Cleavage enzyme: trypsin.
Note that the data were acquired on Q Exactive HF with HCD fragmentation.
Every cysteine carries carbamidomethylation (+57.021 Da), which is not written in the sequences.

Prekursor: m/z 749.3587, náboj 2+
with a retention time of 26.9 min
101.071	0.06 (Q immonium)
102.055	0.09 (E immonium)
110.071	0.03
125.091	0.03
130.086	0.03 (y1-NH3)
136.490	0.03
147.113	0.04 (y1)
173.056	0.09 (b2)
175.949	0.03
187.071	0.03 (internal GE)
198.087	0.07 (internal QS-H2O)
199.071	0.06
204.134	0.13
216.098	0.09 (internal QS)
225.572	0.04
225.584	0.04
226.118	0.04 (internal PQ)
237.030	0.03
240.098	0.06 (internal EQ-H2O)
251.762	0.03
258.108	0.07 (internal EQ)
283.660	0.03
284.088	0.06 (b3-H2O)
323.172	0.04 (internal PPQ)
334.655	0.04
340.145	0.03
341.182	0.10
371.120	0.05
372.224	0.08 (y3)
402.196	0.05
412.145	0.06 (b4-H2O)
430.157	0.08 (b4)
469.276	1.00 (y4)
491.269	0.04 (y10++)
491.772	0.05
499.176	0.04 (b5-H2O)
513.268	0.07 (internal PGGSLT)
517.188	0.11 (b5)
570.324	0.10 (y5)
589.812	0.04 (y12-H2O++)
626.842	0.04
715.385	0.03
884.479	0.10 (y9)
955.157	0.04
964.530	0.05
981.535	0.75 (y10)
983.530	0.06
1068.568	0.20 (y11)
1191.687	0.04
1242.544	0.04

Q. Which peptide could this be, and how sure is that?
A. DGEQSPGGSLTPPQK
Chance of being right: 90%

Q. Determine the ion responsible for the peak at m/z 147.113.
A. The signal at m/z 147.113 is annotated y1: the last residue (K), charge 1+.

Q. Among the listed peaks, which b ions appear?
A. b2, b4 and b5.

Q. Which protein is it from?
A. Methylthioalkylmalate synthase 1, chloroplastic (MAM1, Q9FG67, Arabidopsis thaliana), residues 94 to 108 (other genes whose proteins hold it: 2).

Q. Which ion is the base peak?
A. The peak at m/z 469.276 is y4: the last 4 residues (PPQK), charge 1+.